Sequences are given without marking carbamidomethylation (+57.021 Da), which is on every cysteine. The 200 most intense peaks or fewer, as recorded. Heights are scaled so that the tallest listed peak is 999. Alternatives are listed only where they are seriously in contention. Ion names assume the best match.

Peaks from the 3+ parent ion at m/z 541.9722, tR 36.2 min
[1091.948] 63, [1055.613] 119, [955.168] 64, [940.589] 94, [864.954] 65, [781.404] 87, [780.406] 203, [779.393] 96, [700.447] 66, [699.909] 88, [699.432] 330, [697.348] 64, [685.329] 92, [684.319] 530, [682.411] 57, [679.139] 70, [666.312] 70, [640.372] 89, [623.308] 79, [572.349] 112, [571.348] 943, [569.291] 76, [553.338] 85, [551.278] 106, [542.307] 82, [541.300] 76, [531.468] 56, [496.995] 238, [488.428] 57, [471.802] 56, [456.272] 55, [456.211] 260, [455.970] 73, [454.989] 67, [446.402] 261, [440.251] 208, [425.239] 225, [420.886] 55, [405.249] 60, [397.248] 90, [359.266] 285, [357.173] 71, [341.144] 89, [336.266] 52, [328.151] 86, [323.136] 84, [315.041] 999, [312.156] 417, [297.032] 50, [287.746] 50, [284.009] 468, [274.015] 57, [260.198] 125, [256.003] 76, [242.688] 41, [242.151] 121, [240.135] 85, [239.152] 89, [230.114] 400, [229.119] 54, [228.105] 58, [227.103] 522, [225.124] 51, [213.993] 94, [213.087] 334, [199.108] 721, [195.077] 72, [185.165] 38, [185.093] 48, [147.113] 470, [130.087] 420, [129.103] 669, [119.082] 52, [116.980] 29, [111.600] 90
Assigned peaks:
y1-H2O	129.103
y1-NH3	130.087
y1	147.113
PD-CO internal	185.093
a2	199.108
PD internal	213.087
b2	227.103
b2 isotope	228.105
LD internal	229.119
TQ internal	230.114
QL internal	242.151
y2	260.198
PDV internal	312.156
b3	328.151
y3	359.266
y7-H2O^2	405.249
PDVI internal	425.239
KPDV internal	440.251
b4	456.211
a5	541.300
b5-H2O	551.278
y5-H2O	553.338
b5	569.291
y5	571.348
y5 isotope	572.349
y11-NH3^2	640.372
b6-H2O	666.312
y6-NH3	682.411
b6	684.319
b7-H2O	779.393
y8	940.589
y9	1055.613
Candidate peptides:
1. PETQLDLQKPDVIK (0.99)
Formula: C72H122N18O24
Calculated mass: 1622.8879 Da
Share of listed intensity explained: 61%
Protein: Centrosomal protein of 85 kDa (CEP85, Q6P2H3)
Order not shown by the fragments: P1-E2, L7-K9, P10-D11

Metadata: Organism: Homo sapiens. The data were collected using HCD fragmentation.